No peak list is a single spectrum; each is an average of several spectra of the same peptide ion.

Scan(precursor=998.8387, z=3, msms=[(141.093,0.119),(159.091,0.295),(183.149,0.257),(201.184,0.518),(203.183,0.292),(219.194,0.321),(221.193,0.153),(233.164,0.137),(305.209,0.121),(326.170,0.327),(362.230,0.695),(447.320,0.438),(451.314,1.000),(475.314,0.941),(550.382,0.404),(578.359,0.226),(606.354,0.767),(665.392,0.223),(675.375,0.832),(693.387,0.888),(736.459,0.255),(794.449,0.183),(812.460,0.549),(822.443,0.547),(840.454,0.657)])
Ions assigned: 451.31 [y1] | 550.38 [y2] | 736.46 [y3] | 362.23 [b1] | 475.31 [b2] | 606.35 [b3] | 693.39 [b4] | 840.45 [b5] | 675.38 [b4-H2O] | 822.44 [b5-H2O] | 447.32 [a2] | 578.36 [a3] | 665.39 [a4] | 812.46 [a5] | 326.17 [int. PLD] | 159.09 [W immonium] | 305.21 [tag ion]
Putative peptide: [iTRAQ8plex]-GLMSFPLDGNN[Deamidated]STDFIEDWVK[iTRAQ8plex]
Confidence: uncertain, 45%
Alternative assignments: [iTRAQ8plex]-GLMSFPLDGN[Deamidated]NSTDFIEDWVK[iTRAQ8plex] (uncertain, 45%)
Same sequence; the site is what is uncertain.

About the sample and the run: Biological source: Arabidopsis thaliana. Spectra were acquired by HCD fragmentation.